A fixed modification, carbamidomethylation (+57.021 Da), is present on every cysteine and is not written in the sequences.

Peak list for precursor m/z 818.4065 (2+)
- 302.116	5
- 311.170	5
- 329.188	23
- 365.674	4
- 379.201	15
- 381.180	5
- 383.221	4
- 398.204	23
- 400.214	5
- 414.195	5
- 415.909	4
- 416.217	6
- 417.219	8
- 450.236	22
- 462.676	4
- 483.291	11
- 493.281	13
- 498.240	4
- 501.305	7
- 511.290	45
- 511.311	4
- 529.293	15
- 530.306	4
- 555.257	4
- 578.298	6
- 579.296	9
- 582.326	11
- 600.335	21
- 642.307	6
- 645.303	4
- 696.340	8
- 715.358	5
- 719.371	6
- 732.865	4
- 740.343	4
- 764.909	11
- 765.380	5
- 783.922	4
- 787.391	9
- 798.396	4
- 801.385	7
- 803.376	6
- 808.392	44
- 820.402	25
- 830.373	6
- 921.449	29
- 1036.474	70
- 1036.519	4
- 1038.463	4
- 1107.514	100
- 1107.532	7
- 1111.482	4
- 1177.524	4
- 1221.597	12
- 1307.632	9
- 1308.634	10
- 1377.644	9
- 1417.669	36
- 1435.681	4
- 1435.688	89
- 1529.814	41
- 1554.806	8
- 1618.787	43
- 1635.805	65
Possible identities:
  SIQSLADTNQQATMK - 0.99
Mass error: +3.1 ppm | Bond coverage: 10 of 14 | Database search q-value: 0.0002 | Measured neutral mass: 1634.798 Da
Peak identities:
  311.170 b3-H2O
  329.188 b3
  379.201 y3
  398.204 b4-H2O
  416.217 b4
  450.236 y4
  501.305 a5
  511.290 b5-H2O
  529.293 b5
  578.298 y5
  582.326 b6-H2O
  600.335 b6
  645.303 y12-H2O++
  715.358 b7
  798.396 b8-H2O
  803.376 y7-NH3
  820.402 y7
  921.449 y8
  1036.474 y9
  1107.514 y10
  1307.632 y12
  1308.634 y12 13C
  1417.669 y13-H2O
  1435.688 y13
  1635.805 precursor

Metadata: Proteins were cut into peptides with trypsin. The peptides were measured on timsTOF Pro.